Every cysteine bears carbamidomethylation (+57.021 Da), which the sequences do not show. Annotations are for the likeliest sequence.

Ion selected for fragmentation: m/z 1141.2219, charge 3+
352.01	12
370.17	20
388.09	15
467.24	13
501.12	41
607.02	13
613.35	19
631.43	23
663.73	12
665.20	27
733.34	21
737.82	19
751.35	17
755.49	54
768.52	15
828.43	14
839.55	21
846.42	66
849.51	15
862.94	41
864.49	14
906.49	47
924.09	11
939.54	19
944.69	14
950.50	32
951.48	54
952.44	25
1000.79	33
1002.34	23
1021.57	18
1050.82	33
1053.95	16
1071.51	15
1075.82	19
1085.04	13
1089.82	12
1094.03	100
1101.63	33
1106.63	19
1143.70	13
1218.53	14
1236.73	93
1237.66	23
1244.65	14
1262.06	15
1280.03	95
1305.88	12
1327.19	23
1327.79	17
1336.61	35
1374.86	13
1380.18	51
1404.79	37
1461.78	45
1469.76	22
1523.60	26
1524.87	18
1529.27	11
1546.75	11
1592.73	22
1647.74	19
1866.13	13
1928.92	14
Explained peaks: b4-H2O 370.17; b4 388.09; b5 501.12; y11++ 607.02; y6-H2O 613.35; y6 631.43; b7-H2O 733.34; b7 751.35; y14++ 755.49; y7 768.52; y8 839.55; b8-H2O 846.42; b17++ 849.51; y16++ 862.94; b8 864.49; y17++ 906.49; b9 951.48; b9 iso1 952.44; y19++ 1000.79; b10-NH3 1021.57; y21++ 1094.03; b12-H2O 1218.53; y25++ 1280.03; y26++ 1336.61; y27++ 1380.18; b14-H2O 1404.79; b15 1523.60; y30++ 1546.75; b16-H2O 1592.73
ID: (+27.99)-QSSGLYSLSSVVSVTSSSQPVTCNVAHPATNTK
Certainty: 90%
Alternatives: n/a
Modified residues: formylation on the N-terminus
Formula: C143H233N41O54S
Monoisotopic mass: 3420.6467 Da
Backbone bonds with an ion: 17 of 32
Precursor neutral mass: 3420.644 Da
Order taken from the database: Q1-S3, S10-V12, S13-V14, S18-Q19, P20-T22, C23-V25, P28-K33

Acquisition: Species listed for the study: Mus musculus and Rattus norvegicus. Sample details: material: brain membrane fraction; treatment: affinity purification with anti-NRX1-3; method: Orbitrap Elite, CID top10. The protein sample was treated with trypsin for digestion. Fragment m/z values are accurate only to about 0.5.